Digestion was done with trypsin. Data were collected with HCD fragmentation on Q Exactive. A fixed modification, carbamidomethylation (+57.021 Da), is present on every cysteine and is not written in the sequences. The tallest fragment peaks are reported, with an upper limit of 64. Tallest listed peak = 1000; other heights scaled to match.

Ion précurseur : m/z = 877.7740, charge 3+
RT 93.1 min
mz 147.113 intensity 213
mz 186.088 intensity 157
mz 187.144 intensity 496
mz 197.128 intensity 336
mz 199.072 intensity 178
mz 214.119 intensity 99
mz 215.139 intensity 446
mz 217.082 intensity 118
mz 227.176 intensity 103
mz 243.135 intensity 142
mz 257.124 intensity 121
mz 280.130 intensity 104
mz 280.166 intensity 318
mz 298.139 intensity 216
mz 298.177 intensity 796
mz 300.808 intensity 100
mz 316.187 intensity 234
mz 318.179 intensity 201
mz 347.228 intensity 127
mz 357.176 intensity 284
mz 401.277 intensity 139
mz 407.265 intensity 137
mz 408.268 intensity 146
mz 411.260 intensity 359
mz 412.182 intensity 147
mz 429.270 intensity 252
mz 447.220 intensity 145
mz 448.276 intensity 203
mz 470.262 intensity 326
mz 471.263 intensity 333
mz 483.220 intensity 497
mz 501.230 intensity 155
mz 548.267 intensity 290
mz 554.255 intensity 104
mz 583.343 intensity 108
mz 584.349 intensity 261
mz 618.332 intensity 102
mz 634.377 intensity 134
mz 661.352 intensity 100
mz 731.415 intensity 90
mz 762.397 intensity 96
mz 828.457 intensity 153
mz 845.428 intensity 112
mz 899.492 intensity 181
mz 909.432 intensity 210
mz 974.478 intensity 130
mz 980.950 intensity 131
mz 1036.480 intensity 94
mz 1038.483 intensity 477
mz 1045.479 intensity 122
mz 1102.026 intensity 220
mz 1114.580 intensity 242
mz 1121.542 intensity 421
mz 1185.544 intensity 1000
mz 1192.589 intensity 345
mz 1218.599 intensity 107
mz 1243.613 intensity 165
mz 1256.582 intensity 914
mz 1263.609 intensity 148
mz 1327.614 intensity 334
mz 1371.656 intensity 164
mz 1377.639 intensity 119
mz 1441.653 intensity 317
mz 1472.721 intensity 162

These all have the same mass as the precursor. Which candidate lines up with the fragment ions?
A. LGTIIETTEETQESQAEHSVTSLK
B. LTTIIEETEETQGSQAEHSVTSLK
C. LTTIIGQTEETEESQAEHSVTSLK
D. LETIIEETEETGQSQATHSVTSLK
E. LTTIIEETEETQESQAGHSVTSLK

Pick E, LTTIIEETEETQESQAGHSVTSLK. Matches among the b and y ions: 4 for A, 12 for B, 9 for C, 5 for D and 15 for E.

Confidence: 99%
Matched peaks:
147.113  y1
187.144  a2
197.128  b2-H2O
215.139  b2
257.124  int(QAG)
298.177  b3-H2O
316.187  b3
347.228  y3
401.277  a4
411.260  b4-H2O
429.270  b4
448.276  y4
634.377  y6
828.457  y8
899.492  y9
980.950  y18^2
1036.480  y19-H2O^2
1045.479  y19^2
1102.026  y20^2
1114.580  y11
1243.613  y12
1371.656  b12-NH3
1472.721  y14